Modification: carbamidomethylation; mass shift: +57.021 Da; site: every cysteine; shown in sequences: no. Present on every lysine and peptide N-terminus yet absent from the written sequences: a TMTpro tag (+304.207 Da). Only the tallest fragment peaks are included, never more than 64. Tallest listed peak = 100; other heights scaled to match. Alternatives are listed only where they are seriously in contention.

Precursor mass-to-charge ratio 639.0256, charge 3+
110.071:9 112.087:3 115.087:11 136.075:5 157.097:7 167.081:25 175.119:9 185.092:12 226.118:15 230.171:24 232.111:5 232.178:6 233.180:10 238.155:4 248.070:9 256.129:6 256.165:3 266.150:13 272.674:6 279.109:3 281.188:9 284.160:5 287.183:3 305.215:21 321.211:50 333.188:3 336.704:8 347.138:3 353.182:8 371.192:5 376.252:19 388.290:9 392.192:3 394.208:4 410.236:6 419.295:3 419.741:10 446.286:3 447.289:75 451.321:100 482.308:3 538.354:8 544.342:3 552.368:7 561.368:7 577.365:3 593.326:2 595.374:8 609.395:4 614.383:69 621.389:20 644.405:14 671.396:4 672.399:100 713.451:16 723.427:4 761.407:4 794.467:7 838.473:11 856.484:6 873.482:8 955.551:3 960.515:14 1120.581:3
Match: AAPQPSVSCVYK
Posterior probability: 99%
PTMs: only the fixed ones
Formula: C73[13C]14H141N17[15N]4O24S
Mass error: +1.0 ppm
Matched intensity: 66%
Backbone bonds with an ion: 10 of 11
Protein's organism: Homo sapiens
Neutral mass: 1914.055 Da
Marked peaks: y1 = 451.321, y2 = 614.383, y3 = 713.451, y4 = 873.482, y5 = 960.515, b1 = 376.252, b2 = 447.289, b3 = 544.342, b4 = 672.399, b6 = 856.484, b7 = 955.551, y11-H2O++ = 761.407, b6-H2O = 838.473, a2 = 419.295, a4 = 644.405, internal-PS-CO = 157.097, internal-PS-H2O = 167.081, internal-PS = 185.092, internal-PQ = 226.118, internal-SC = 248.070, internal-PSV-H2O = 266.150, internal-PSV = 284.160, internal-VSC = 347.138, internal-PSVS = 371.192, internal-APQP = 394.208, imm(Y) = 136.075, tag ion = 305.215

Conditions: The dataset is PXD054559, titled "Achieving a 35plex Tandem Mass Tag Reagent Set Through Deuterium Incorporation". Source species: Homo sapiens. Sample details: material: cells. The protease used was trypsin. Fragmentation by HCD.